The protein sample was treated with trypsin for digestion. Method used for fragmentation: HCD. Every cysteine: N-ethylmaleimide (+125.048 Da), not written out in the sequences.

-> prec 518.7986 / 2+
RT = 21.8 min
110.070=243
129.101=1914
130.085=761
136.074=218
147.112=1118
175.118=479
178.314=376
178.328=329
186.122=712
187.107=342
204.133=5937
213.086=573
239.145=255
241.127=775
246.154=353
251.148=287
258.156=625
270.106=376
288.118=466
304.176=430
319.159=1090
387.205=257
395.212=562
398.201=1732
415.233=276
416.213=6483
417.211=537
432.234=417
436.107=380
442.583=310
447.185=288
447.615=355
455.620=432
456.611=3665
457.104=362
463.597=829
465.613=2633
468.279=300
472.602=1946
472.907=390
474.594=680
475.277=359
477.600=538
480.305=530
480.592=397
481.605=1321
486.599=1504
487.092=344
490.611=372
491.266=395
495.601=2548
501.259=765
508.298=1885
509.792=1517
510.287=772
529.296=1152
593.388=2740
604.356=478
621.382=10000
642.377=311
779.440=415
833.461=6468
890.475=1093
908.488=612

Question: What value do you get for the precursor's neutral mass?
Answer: The m/z less the proton mass (1.00728), all multiplied by 2, is 1035.583 Da.

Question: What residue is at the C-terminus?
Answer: The residue is lysine (K).

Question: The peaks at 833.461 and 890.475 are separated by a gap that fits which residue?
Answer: Between the peaks lies a gap of 57.014, matching glycine (G), for which the residue mass is 57.021.

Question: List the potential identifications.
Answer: TRHLLPN[Deamidated]GK
Reliability: 99%

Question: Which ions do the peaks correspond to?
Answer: 621.382 b(5), 416.213 y(4), 833.461 b(7), 204.133 y(2), 593.388 a(5), 129.101 y(1)-H2O, 508.298 b(4), 398.201 y(4)-H2O, 509.792 p-H2O++, 529.296 y(5), 147.112 y(1), 890.475 b(8), 319.159 y(3), 241.127 b(2)-NH3, 510.287 p-NH3++, 130.085 y(1)-NH3, 186.122 y(2)-H2O, 258.156 b(2), 213.086 internal PN[Deamidated], 395.212 b(3), 480.305 a(4), 604.356 b(5)-NH3, 779.440 y(7), 491.266 b(4)-NH3, 270.106 internal PN[Deamidated]G, 187.107 y(2)-NH3, 642.377 y(6), 468.279 y(8)++, 251.148 internal HL, 110.070 imm. H

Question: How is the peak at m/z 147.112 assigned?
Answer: That peak, m/z 147.112, is y(1): the last residue (K), charge 1+.